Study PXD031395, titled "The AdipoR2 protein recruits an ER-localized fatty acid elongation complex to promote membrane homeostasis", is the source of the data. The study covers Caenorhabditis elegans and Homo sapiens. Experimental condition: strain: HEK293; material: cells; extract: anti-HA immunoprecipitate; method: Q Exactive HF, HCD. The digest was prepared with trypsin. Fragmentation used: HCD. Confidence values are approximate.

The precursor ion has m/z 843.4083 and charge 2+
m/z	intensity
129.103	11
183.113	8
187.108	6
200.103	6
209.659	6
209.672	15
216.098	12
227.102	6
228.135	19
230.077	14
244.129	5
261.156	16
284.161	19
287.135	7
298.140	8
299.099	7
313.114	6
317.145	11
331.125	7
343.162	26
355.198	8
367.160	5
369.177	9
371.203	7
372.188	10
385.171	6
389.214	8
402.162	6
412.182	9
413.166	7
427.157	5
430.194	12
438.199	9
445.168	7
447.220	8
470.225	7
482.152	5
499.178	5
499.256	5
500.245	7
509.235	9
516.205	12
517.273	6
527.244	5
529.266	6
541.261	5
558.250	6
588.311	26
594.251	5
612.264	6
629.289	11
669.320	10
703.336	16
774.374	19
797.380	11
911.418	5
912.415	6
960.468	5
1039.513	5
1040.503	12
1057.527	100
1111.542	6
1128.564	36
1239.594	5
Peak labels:
y2: 261.156
y3: 389.214
y4: 517.273
y5: 588.311
y6: 703.336
y7: 774.374
y8: 960.468
y9: 1057.527
y9(2+): 529.266
y10: 1128.564
b2: 228.135
b3: 343.162
b4: 430.194
b5: 558.250
b6: 629.289
y1-18: 129.103
y2-17: 244.129
y3-18: 371.203
y3-17: 372.188
y4-17: 500.245
y9-18: 1039.513
y9-17: 1040.503
y10-17: 1111.542
y11-17: 1239.594
b4-18: 412.182
b4-17: 413.166
b6-17: 612.264
int(QA): 200.103
int(SQ): 216.098
int(ND): 230.077
int(PK(+58.01)): 284.161
int(SQA): 287.135
int(DSQ-18): 313.114
int(DSQ): 331.125
int(APK(+58.01)): 355.198
int(DSQA): 402.162
int(NDSQ): 445.168
int(PK(+58.01)AD): 470.225
int(PK(+58.01)ADA): 541.261
int(PK(+58.01)ADAQ): 669.320
Assignment: LNDSQAPK(+58.01)ADAQQNK
Chance of being right: 0.75
Precursor neutral mass: 1684.802 Da